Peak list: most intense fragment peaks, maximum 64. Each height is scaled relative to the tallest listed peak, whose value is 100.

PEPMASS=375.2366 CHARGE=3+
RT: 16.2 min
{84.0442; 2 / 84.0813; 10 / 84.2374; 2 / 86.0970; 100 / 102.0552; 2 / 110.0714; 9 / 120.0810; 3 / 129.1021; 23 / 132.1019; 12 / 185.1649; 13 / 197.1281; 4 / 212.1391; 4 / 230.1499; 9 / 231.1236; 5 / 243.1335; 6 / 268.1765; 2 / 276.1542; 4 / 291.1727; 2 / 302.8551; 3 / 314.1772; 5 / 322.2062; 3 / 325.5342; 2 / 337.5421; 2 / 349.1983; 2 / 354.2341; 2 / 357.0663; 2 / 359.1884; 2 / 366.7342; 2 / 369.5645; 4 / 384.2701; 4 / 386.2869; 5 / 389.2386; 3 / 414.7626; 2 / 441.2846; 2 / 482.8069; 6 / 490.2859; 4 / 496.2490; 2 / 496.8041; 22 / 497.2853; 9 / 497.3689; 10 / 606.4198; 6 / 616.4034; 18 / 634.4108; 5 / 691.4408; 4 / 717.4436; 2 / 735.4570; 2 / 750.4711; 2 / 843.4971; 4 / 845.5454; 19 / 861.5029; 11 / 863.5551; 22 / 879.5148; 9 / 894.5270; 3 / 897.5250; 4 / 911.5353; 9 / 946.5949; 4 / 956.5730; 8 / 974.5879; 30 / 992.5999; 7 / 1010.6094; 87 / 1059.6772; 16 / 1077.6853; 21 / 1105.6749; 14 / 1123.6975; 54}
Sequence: LVRKHTKEL
Probability: 0.99
Mass error: +0.6 ppm
Explained intensity: 71%
Bonds covered: 7 of 8
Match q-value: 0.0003
Protein match: Protein phosphatase Slingshot homolog 1 (SSH1, Q8WYL5)
Taxon: Homo sapiens
Order taken from the database: R3-K4
Peak identities:
86.0970 imm. L/I
1010.6094 y8
1123.6975 prec
974.5879 b8-H2O
863.5551 b7
496.8041 b8++
845.5454 b7-H2O
616.4034 b5-H2O
185.1649 a2
132.1019 y1
84.0813 imm. K-NH3
230.1499 int(TK)
911.5353 y7
110.0714 imm. H
992.5999 b8
606.4198 a5
243.1335 y2-H2O
634.4108 b5
314.1772 y5++
369.5645 prec-NH3+++
384.2701 int(VRK)
490.2859 y4
212.1391 int(TK-H2O)
389.2386 y3
102.0552 imm. E
496.2490 int(HTKE)
84.0442 imm. E-H2O
717.4436 b6-H2O
735.4570 b6
337.5421 y8+++

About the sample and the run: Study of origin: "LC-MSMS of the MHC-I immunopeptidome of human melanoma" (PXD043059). Derived from Homo sapiens. Sample details: extract: MHC class I immunoprecipitated peptides. No protease was used to prepare these peptides. Spectra were acquired on orbitrap.